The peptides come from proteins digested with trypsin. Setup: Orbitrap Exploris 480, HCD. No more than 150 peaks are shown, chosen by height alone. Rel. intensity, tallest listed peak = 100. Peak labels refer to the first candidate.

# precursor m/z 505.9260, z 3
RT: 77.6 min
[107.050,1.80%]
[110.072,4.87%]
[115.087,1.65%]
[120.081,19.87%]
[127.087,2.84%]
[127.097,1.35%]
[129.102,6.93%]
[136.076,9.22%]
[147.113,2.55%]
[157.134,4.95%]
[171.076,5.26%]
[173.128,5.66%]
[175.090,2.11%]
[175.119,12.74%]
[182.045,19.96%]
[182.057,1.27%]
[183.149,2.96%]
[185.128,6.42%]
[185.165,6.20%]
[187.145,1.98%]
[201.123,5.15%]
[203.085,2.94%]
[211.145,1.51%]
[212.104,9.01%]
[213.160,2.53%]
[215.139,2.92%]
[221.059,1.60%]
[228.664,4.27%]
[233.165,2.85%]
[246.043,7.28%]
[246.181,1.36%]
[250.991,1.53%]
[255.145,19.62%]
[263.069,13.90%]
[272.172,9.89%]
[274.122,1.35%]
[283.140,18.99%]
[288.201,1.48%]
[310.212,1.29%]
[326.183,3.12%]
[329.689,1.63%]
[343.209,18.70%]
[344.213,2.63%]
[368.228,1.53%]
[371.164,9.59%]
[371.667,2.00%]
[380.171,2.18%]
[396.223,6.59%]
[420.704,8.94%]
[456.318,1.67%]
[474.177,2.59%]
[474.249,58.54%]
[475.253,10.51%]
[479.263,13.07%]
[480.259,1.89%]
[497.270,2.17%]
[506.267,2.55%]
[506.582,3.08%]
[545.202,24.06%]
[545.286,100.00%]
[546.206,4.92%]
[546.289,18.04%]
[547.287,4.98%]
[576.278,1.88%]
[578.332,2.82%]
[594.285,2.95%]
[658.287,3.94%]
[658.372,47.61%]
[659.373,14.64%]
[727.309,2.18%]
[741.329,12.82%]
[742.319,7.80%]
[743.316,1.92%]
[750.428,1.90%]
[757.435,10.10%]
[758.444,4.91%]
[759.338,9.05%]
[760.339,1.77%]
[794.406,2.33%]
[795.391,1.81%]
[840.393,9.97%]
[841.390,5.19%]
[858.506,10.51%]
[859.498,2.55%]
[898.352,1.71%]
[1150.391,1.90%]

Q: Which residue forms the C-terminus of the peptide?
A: R, arginine.

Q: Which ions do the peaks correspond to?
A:
175.119 → y1 +R
272.172 → y2 +P
343.209 → y3 +A
474.249 → y4 +M
545.286 → y5 +A
658.372 → y6 +I
329.689 → y6^2
757.435 → y7 +V
263.069 → b2 +DM[+15.9949]
545.202 → b5 +PNA
658.287 → b6 +L
759.338 → b7 +T
255.145 → y2-17
326.183 → y3-17
594.285 → b6-64
741.329 → b7-18
794.406 → b8-64
840.393 → b8-18
157.134 → int. AL-28
173.128 → int. TV-28
175.090 → int. AM-28
185.128 → int. AL
185.165 → int. VI-28
187.145 → int. LT-28
201.123 → int. TV
203.085 → int. AM
212.104 → int. PN
213.160 → int. VI
215.139 → int. LT
274.122 → int. AMA
283.140 → int. PNA
396.223 → int. PNAL
497.270 → int. PNALT
344.213 → y3 13C
475.253 → y4 13C
546.206 → b5 13C
546.289 → y5 13C
547.287 → y5 13C2
659.373 → y6 13C
758.444 → y7 13C
760.339 → b7 13C
841.390 → b8-18 13C

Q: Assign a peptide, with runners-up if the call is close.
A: DM[+15.9949]PNALTVIAMAPR
Confidence: secure, 99%
Next best: n/a